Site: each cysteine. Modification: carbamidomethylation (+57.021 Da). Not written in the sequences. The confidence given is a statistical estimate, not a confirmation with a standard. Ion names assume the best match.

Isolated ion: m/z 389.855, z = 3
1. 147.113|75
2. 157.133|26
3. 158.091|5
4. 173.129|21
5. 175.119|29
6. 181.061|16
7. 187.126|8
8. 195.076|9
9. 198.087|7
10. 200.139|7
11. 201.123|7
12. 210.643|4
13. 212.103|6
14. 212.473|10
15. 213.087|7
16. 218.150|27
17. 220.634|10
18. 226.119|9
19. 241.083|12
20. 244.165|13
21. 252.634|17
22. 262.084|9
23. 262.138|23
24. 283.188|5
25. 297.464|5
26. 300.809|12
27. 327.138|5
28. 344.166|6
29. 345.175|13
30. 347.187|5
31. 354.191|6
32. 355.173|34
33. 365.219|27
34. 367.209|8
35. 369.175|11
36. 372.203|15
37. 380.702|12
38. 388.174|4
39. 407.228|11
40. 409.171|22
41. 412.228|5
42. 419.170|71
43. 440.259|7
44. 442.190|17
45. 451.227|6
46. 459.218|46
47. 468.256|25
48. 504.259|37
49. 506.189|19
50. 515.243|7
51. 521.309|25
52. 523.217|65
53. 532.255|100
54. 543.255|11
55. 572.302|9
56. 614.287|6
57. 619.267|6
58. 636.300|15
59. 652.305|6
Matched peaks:
- y1+, 147.113
- y2+, 262.138
- y3+, 409.171
- y4+, 523.217
- y5+, 636.300
- b3+, 419.170
- b4+, 532.255
- y3-CH4SO+, 345.175
- y4-CH4SO+, 459.218
- y4-NH3+, 506.189
- y5-CH4SO+, 572.302
- y5-NH3+, 619.267
- b3-CH4SO+, 355.173
- b4-CH4SO+, 468.256
- a4+, 504.259
Peptide matches:
1. M[+15.9949]RDILNM[+15.9949]DK | very high, 99%
Theoretical neutral mass: 1166.5424 Da
Cleavages seen: 6 of 8
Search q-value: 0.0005
Protein: Carbamoyl-phosphate synthase [ammonia], mitochondrial (Cps1, P07756)
Location: 881-889
Stretches of unproven order: M1-D3

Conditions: Origin (species): Rattus norvegicus. Sample details: strain: Sprague-Dawley; material: liver; treatment: disulfiram; dose: 100 mg/kg body weight; medium: standard diet; time: 12 weeks. Proteins were subjected to digestion with trypsin. MS instrument: Q Exactive | fragmentation: HCD.